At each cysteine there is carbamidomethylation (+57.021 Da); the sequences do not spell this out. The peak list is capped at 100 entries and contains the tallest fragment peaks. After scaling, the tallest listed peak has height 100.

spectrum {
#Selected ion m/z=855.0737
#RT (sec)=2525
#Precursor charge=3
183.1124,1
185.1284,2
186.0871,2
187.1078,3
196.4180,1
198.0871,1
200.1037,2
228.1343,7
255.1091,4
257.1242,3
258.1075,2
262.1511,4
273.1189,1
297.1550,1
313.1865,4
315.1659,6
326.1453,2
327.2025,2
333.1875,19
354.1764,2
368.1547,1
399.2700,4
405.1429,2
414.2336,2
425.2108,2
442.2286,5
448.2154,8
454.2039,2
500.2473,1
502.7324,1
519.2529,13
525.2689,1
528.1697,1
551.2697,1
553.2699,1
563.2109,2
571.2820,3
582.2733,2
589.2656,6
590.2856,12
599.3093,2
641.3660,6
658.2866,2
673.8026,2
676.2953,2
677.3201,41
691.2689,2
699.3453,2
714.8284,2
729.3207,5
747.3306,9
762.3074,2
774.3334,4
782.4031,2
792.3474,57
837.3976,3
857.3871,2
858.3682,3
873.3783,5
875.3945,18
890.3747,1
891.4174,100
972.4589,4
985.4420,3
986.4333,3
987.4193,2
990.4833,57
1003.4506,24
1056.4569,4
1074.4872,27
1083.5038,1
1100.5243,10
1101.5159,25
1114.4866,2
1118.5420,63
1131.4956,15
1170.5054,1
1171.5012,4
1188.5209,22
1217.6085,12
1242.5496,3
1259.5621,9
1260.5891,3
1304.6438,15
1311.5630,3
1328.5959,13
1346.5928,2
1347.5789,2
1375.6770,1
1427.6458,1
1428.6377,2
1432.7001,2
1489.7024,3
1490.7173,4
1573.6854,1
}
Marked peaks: y2 262.15 | y3 333.19 | y4 448.22 | y5 519.25 | y6 590.29 | y7 677.32 | y8 792.35 | y9 891.42 | y10 990.48 | y11 1118.54 | y12 1217.61 | y13 1304.64 | y14 1375.68 | y15 1432.70 | b2 185.13 | b3 313.19 | b4 442.23 | b5 589.27 | b6 676.30 | b7 747.33 | b8 875.39 | b9 1003.45 | b10 1074.49 | b12 1188.52 | b13 1259.56 | b14 1346.59 | y8-H2O 774.33 | y11-H2O 1100.52 | y11-NH3 1101.52 | b5-CH4SO 525.27 | b6-H2O 658.29 | b7-H2O 729.32 | b8-H2O 857.39 | b8-NH3 858.37 | b9-H2O 985.44 | b11-NH3 1114.49 | b12-NH3 1171.50 | b13-NH3 1242.55 | b14-H2O 1328.60 | b15-H2O 1427.65 | b15-NH3 1428.64 | a4 414.23 | int(AGG) 186.09 | int(SV) 187.11 | int(AQ) 200.10 | int(VQ) 228.13 | int(QQ) 257.12 | int(QE) 258.11 | int(GGAS) 273.12 | int(SVQ-H2O) 297.16 | int(SVQ) 315.17 | int(VQV) 327.20 | int(QEM(ox)) 405.14
Possible peptides:
- LAQEM(ox)SAQQAGGASVQVVDSAADASR (prob. 99%)
PTMs: oxidation on M5 | Chemical formula: C102H171N33O42S | Monoisotopic mass: 2562.1980 Da | Error: +0.5 ppm | Protein's organism: Sordaria macrospora | Neutral mass: 2562.199 Da | Order not fixed by the main ion series: L1-A2, S25-R26

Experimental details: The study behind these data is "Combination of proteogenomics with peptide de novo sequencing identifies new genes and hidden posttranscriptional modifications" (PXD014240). The sample originates from Sordaria macrospora. Recorded for this sample: strain: R19027 (wild type); genotype: wild type; genome: PRJNA391581; material: mycelium; time: 7 days; medium: BMM liquid medium; method: trypsin digestion, pH 8. The proteins underwent trypsin digestion.